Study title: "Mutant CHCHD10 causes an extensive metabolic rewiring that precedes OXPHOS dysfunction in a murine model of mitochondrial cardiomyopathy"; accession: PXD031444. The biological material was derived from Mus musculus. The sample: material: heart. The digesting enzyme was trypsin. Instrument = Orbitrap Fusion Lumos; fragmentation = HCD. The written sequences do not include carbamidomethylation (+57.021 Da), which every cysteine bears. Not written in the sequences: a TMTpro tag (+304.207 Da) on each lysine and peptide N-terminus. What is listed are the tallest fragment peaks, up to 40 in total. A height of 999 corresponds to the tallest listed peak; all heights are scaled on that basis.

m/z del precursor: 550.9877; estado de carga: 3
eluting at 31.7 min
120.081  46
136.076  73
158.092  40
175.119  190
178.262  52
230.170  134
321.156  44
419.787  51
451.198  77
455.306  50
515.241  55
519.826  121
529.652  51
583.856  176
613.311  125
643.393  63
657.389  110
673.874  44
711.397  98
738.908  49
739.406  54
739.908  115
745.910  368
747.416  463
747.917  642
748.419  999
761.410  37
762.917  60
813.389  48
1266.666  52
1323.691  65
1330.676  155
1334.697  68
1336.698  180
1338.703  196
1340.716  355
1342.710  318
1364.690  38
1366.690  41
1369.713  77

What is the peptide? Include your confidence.
* TKAEQFYR: near certain, 99%

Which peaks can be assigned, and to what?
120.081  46 imm(F)
136.076  73 imm(Y)
158.092  40 y1-NH3
175.119  190 y1
178.262  52 n/a
230.170  134 n/a
321.156  44 y2-NH3
419.787  51 b2++
451.198  77 n/a
455.306  50 b3++
515.241  55 n/a
519.826  121 b4++
529.652  51 n/a
583.856  176 b5++
613.311  125 y4
643.393  63 n/a
657.389  110 b6++
673.874  44 n/a
711.397  98 n/a
738.908  49 n/a
739.406  54 n/a
739.908  115 n/a
745.910  368 n/a
747.416  463 n/a
747.917  642 n/a
748.419  999 n/a
761.410  37 n/a
762.917  60 n/a
813.389  48 y6
1266.666  52 n/a
1323.691  65 n/a
1330.676  155 n/a
1334.697  68 n/a
1336.698  180 n/a
1338.703  196 n/a
1340.716  355 n/a
1342.710  318 n/a
1364.690  38 n/a
1366.690  41 n/a
1369.713  77 n/a